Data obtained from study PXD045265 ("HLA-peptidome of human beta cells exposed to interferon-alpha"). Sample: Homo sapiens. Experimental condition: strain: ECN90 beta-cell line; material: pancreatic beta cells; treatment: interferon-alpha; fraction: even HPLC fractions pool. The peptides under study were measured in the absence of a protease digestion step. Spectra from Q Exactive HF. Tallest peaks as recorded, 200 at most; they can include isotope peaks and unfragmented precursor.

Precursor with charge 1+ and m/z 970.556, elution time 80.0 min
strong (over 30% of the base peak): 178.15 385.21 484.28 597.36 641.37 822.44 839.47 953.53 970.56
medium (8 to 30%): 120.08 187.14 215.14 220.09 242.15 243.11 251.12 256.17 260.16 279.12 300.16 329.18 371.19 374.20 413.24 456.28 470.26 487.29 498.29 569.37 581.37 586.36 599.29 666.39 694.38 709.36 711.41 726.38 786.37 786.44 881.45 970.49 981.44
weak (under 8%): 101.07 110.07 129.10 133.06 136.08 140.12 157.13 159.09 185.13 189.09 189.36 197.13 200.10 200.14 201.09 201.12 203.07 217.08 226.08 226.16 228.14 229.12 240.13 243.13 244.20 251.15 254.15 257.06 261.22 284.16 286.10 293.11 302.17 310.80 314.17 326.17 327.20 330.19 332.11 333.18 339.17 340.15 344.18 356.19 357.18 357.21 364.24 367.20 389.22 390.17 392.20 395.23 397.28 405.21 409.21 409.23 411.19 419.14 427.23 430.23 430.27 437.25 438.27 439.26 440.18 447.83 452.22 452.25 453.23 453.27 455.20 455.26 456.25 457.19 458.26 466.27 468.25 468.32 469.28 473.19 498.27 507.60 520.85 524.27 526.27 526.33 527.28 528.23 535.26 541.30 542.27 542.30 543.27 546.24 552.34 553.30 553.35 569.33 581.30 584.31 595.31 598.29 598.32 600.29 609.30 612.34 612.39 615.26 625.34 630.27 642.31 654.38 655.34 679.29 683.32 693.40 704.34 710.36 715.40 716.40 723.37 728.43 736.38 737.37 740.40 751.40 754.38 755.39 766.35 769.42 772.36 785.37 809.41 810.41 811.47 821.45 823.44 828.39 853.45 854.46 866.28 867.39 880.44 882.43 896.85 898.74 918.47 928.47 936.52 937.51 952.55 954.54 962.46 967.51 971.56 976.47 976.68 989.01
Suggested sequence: AIAEVLNQL
Assignment confidence: 0.99
Modified residues: none
Molecular formula: C43H75N11O14
Monoisotopic mass: 969.5495 Da
Cleavages seen: 7 of 8
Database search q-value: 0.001
From protein: Desmoplakin (DSP, P15924)
Residues: 718-726
Organism: Homo sapiens
Neutral mass: 969.549 Da
Order taken from the database: A1-I2
Labelled peaks: 260.16 (y2); 374.20 (y3); 487.29 (y4); 586.36 (y5); 715.40 (y6); 786.44 (y7); 185.13 (b2); 256.17 (b3); 385.21 (b4); 484.28 (b5); 597.36 (b6); 711.41 (b7); 839.47 (b8); 242.15 (y2-H2O); 356.19 (y3-H2O); 469.28 (y4-H2O); 470.26 (y4-NH3); 569.33 (y5-NH3); 769.42 (y7-NH3); 367.20 (b4-H2O); 466.27 (b5-H2O); 693.40 (b7-H2O); 694.38 (b7-NH3); 821.45 (b8-H2O); 822.44 (b8-NH3); 157.13 (a2); 357.21 (a4); 456.28 (a5); 569.37 (a6); 811.47 (a8); 952.55 (precursor-H2O); 953.53 (precursor-NH3); 970.56 (precursor); 200.14 (int LN-CO); 201.09 (int AE); 201.12 (int EV-CO); 228.14 (int LN); 229.12 (int EV); 243.11 (int NQ); 300.16 (int AEV); 314.17 (int IAE); 327.20 (int VLN); 413.24 (int IAEV); 455.26 (int VLNQ); 456.25 (int EVLN); 101.07 (Q immonium); 716.40 (y6 isotope); 823.44 (b8-NH3 isotope); 954.54 (precursor-NH3 isotope); 971.56 (precursor isotope)